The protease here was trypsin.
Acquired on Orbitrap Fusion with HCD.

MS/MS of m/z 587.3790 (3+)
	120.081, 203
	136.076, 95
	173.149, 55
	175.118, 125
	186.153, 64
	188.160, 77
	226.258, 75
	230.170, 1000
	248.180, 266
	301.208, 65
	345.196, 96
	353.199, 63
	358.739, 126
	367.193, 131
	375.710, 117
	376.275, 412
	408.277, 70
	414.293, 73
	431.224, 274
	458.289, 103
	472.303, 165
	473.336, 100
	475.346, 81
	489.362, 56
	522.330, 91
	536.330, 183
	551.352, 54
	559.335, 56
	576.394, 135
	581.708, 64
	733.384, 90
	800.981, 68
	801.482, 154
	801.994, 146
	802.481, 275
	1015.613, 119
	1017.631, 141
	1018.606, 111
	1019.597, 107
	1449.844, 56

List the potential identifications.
{"[TMT6plex]-K[TMT6plex]EVQQLTVK[TMT6plex]": "99%"}

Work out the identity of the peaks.
230.170 → tag ion
358.739 → b2^2
376.275 → y1
408.277 → b3^2
472.303 → b4^2
475.346 → y2
536.330 → b5^2
576.394 → y3
581.708 → parent-NH3^3

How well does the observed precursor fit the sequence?
Computed m/z 587.3798, giving -1.4 ppm error.

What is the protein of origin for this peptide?
DNA topoisomerase 2-binding protein 1 (TOPBP1, Q92547), residues 216 to 224.

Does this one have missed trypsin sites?
1; cleavage was missed after K1.